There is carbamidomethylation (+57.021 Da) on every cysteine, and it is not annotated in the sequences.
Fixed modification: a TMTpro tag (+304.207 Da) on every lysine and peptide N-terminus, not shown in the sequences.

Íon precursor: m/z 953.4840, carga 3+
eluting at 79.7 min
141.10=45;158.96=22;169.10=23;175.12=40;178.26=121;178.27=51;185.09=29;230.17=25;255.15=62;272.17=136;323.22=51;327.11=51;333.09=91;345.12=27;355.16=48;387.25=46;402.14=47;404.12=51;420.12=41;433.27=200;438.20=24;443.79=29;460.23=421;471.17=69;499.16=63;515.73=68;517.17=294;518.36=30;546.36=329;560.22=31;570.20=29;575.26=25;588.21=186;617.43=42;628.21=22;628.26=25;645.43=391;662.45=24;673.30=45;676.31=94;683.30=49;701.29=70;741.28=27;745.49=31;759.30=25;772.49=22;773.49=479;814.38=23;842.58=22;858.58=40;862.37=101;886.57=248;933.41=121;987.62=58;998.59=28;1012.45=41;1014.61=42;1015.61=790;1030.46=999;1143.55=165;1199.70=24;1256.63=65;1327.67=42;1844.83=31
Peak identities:
m/z 175.12: y1
m/z 272.17: y2
m/z 460.23: y4
m/z 575.26: y5
m/z 676.31: y6
m/z 862.37: y8
m/z 933.41: y9
m/z 1030.46: y10
m/z 515.73: y10++
m/z 1143.55: y11
m/z 1256.63: y12
m/z 1327.67: y13
m/z 433.27: b1
m/z 546.36: b2
m/z 645.43: b3
m/z 773.49: b4
m/z 886.57: b5
m/z 1015.61: b6
m/z 1199.70: b8
m/z 255.15: y2-NH3
m/z 1012.45: y10-H2O
m/z 998.59: b6-NH3
m/z 518.36: a2
m/z 617.43: a3
m/z 745.49: a4
m/z 858.58: a5
m/z 987.62: a6
m/z 141.10: int(PA-CO)
m/z 169.10: int(PA)
m/z 185.09: int(PS)
m/z 327.11: int(PSC-H2O)
m/z 333.09: int(CGD)
m/z 345.12: int(PSC)
m/z 355.16: int(PAGE)
m/z 402.14: int(PSCG)
m/z 404.12: int(CGDA)
m/z 420.12: int(SCGD)
m/z 517.17: int(PSCGD)
m/z 588.21: int(PSCGDA)
Proposed peptides:
- QLVQLEPSCGDALLPAGETDGMPR (99%)
Precursor mass error: +0.9 ppm; Explained intensity: 86%; Protein's organism: Mus musculus; Measured neutral mass: 2857.430 Da

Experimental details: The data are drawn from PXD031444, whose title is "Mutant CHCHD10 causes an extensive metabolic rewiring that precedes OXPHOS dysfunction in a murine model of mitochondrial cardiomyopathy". Sample organism: Mus musculus. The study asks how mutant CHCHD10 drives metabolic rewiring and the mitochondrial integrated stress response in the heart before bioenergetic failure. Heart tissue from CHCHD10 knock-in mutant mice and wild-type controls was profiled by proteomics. The sample: material: heart. enzyme=trypsin. MS/MS on Orbitrap Fusion Lumos, fragmentation by HCD.